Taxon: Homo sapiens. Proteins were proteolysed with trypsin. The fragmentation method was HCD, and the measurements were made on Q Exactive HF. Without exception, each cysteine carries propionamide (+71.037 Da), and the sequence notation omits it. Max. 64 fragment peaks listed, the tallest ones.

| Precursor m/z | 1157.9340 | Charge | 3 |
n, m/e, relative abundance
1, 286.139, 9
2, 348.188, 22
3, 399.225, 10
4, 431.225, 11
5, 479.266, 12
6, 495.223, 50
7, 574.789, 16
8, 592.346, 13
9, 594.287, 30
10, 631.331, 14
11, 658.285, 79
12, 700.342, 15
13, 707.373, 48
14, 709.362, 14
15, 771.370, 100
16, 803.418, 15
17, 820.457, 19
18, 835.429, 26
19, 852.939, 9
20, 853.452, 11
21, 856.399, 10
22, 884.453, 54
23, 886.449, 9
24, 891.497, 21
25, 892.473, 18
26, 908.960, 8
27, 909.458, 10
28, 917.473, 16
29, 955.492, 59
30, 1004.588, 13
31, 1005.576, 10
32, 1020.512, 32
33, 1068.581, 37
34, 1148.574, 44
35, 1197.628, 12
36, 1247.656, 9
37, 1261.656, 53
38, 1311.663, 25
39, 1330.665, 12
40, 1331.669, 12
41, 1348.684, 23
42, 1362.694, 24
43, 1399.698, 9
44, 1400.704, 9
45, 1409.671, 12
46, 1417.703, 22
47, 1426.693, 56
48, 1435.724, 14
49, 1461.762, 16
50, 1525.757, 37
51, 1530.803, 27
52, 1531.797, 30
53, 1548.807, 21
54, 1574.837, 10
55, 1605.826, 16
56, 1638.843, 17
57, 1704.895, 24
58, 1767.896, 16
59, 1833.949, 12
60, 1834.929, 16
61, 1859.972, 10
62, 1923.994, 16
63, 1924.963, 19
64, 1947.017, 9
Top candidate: IVHELDQGQQLSSIGVELVDNELAILYM(+15.99)NSK - 0.99
Formula: C151H247N39O52S
Calculated monoisotopic mass: 3470.7603 Da
Matched intensity: 89%
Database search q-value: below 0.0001
Source protein: Transcription elongation factor SPT6 (SUPT6H, Q7KZ85)
Organism: Homo sapiens
Order not fixed by the main ion series: I1-E4, G8-Q9, N29-K31
Fragment assignments: [(286.14, "GVE internal"), (348.19, "y3"), (399.23, "IGVE internal"), (431.23, "y4-CH4SO"), (479.27, "b4"), (495.22, "y4"), (574.79, "b10²⁺"), (592.35, "b5"), (594.29, "y5-CH4SO"), (631.33, "b11²⁺"), (658.29, "y5"), (707.37, "b6"), (709.36, "b13-H2O²⁺"), (771.37, "y6"), (803.42, "b15²⁺"), (820.46, "y7-CH4SO"), (835.43, "b7"), (884.45, "y7"), (891.50, "y8-CH4SO"), (908.96, "b17-NH3²⁺"), (909.46, "b17-NH3²⁺+i"), (917.47, "b17²⁺"), (955.49, "y8"), (1020.51, "b9"), (1068.58, "y9"), (1148.57, "b10"), (1197.63, "y10"), (1261.66, "b11"), (1311.66, "y11"), (1330.67, "b12-H2O"), (1331.67, "b12-NH3"), (1348.68, "b12"), (1362.69, "y12-CH4SO"), (1409.67, "y12-NH3"), (1417.70, "b13-H2O"), (1426.69, "y12"), (1435.72, "b13"), (1461.76, "y13-CH4SO"), (1525.76, "y13"), (1530.80, "b14-H2O"), (1531.80, "b14-H2O+i"), (1548.81, "b14"), (1574.84, "y14-CH4SO"), (1605.83, "b15"), (1638.84, "y14"), (1704.90, "b16"), (1767.90, "y15"), (1833.95, "b17"), (1859.97, "y17-CH4SO"), (1923.99, "y17"), (1947.02, "b18")]